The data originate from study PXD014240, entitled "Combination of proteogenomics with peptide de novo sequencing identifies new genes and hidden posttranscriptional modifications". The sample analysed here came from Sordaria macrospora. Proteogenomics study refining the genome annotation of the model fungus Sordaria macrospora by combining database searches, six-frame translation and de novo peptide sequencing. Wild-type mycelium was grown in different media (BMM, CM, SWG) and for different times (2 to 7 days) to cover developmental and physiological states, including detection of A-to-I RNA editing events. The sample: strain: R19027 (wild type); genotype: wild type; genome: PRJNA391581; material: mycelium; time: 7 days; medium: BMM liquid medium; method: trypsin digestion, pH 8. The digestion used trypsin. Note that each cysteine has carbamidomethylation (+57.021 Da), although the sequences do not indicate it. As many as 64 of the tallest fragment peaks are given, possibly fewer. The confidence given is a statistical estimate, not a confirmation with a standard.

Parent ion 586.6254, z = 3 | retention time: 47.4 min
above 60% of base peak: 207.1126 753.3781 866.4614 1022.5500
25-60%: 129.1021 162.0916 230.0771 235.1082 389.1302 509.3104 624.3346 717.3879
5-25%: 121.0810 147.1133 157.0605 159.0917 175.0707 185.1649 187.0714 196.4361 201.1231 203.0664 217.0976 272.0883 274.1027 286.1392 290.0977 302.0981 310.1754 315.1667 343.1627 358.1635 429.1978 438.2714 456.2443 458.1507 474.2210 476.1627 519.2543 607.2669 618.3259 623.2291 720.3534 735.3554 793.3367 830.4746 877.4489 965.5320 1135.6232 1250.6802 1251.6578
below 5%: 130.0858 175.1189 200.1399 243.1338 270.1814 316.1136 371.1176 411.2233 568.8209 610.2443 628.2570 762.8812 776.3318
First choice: FSSDADLGVIEDAKYK
ID confidence: 99%
Formula: C78H120N18O28 | Monoisotopic mass: 1756.8519 Da | Precursor mass error: +1.4 ppm | Intensity explained: 68% | Bonds covered: 11 of 15 | Protein match: Bet v1-like protein (SMACR_00808, A0A8S8ZYQ9) | Position in protein: 125-140 | Organism: Sordaria macrospora | Measured neutral mass: 1756.854 Da
Explained peaks:
y1	147.1133
y2	310.1754
y3	438.2714
y4	509.3104
y5	624.3346
y6	753.3781
y7	866.4614
y8	965.5320
y9	1022.5500
y10	1135.6232
b2	235.1082
b6	623.2291
b8	793.3367
y1-H2O	129.1021
y1-NH3	130.0858
b2-H2O	217.0976
a2	207.1126
int(SS-H2O)	157.0605
int(SS)	175.0707
int(DA)	187.0714
int(AK)	200.1399
int(SD)	203.0664
int(IE)	243.1338
int(LGV)	270.1814
int(SSD-H2O)	272.0883
int(SDA)	274.1027
int(DLG)	286.1392
int(SSD)	290.0977
int(DAD)	302.0981
int(DAK)	315.1667
int(EDA)	316.1136
int(IED)	358.1635
int(SDAD)	389.1302
int(IEDA)	429.1978
Looks chimeric with: DNLLVVGTADR, charge 2, m/z 586.82; its peaks: y1 175.1189, b2 230.0771, b3 343.1627, b4 456.2443, y5 519.2543, y7 717.3879, y8 830.4746